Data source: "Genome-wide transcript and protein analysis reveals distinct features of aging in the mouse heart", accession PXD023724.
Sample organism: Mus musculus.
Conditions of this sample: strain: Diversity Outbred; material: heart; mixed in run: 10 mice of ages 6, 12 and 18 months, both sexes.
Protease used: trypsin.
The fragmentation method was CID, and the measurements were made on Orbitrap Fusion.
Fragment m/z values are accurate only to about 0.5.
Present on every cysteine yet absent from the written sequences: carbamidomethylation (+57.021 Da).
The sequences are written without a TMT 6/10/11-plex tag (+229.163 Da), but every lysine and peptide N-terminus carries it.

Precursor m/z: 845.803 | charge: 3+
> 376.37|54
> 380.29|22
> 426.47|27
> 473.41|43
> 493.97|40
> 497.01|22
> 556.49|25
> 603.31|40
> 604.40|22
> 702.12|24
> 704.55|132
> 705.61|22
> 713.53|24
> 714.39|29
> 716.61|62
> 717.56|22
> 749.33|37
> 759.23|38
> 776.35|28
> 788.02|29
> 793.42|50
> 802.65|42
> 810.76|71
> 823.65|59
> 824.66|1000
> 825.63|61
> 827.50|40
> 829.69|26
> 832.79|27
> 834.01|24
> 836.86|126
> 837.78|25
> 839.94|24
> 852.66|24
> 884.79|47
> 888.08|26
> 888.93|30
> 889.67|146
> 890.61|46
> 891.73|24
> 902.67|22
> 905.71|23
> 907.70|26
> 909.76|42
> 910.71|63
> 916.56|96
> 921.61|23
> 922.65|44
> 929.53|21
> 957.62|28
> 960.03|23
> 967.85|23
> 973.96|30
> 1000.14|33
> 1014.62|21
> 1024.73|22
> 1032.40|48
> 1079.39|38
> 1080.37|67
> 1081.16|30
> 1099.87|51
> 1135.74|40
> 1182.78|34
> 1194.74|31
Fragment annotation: 376.37 [y1+ +K], 473.41 [y2+ +P], 905.71 [y5+ +EM(ox)R], 916.56 [y15++], 426.47 [b2+ +PV], 704.55 [b4+ +YD], 889.67 [b7+ +GGA], 1099.87 [b9+ +PI], 705.61 [b4+ isotope], 890.61 [b7+ isotope]
Proposed sequence: PVYDGGAPIIGYVVEM(ox)RPK
Confidence in the match: 98%
Mods: oxidation on M16
Molecular formula: C111[13C]8H189N25[15N]2O31S
Monoisotopic mass: 2534.3973 Da
Bonds covered: 7 of 18
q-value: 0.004
Source protein: Titin (Ttn, A2ASS6)
Organism: Mus musculus
Observed mass: 2534.387 Da
Order not shown by the fragments: P1-V2, Y3-D4, G5-A7, P8-I9, I10-V14, E15-R17